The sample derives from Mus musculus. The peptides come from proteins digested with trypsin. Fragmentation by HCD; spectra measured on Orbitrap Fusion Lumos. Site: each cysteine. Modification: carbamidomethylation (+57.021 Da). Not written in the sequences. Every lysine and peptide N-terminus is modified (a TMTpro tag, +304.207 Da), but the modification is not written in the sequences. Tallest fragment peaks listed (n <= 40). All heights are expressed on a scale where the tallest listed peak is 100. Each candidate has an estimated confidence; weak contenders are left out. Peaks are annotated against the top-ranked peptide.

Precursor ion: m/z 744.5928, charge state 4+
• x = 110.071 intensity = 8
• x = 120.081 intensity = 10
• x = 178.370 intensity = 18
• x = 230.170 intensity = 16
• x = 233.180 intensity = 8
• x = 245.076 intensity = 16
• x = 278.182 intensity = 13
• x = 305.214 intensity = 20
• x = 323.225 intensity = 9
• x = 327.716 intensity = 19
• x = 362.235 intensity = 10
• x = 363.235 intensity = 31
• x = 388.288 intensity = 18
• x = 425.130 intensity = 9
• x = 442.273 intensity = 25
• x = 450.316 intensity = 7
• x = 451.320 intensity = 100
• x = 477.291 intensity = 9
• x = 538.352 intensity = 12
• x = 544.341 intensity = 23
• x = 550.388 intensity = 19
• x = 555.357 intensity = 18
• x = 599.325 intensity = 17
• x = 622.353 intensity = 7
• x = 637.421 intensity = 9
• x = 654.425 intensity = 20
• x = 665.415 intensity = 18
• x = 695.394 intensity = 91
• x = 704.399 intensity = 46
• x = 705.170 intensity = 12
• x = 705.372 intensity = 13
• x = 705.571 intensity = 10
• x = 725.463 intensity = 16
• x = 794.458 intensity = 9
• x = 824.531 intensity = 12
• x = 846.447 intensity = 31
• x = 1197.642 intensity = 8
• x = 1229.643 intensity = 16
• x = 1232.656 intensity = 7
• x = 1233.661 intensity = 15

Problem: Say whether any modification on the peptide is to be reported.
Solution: Yes. Modification list: phosphorylation on S11.

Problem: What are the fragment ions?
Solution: 110.071 is imm H, 245.076 is int ED, 278.182 is b2^2+, 305.214 is cleaved tag, 327.716 is b3^2+, 363.235 is b4^2+, 442.273 is b1, 451.320 is y1, 477.291 is b6^2+, 550.388 is y2, 555.357 is b2, 599.325 is b8^2+, 654.425 is b3, 665.415 is y3, 725.463 is b4, 794.458 is y4, 824.531 is b5, 1197.642 is b8

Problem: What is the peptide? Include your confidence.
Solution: HLVAVEEDAES[Phospho]EDEDEEDVK - secure, 99%

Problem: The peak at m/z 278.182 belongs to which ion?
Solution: m/z 278.182 is due to b2^2+, that is, the first 2 residues (HL), charge 2+.

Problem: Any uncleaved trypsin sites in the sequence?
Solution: No site was missed.